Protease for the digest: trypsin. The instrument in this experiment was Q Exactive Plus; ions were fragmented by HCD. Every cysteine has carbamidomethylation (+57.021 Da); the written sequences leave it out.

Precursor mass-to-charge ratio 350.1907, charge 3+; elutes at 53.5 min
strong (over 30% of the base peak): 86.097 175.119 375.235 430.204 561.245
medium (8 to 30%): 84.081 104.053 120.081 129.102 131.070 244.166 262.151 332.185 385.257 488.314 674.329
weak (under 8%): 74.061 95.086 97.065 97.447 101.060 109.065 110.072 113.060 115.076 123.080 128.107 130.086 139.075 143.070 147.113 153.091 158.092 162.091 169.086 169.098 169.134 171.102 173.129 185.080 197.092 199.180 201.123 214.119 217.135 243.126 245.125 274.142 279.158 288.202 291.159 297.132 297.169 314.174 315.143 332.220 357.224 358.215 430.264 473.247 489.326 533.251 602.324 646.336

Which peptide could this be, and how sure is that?
ARSDMLLSR (confidence 0.99)

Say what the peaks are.
- y1, 175.119
- y2, 262.151
- y3, 375.235
- y4, 488.314
- b3^2, 158.092
- b4, 430.204
- b5, 561.245
- b6, 674.329
- y2-NH3, 245.125
- y3-H2O, 357.224
- b3-H2O, 297.169
- a5, 533.251
- a6, 646.336
- int LS-CO, 173.129
- int LS, 201.123
- int MLL, 358.215
- Imm-L/I, 86.097
- Imm-M, 104.053

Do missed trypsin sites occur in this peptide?
1, located after R2.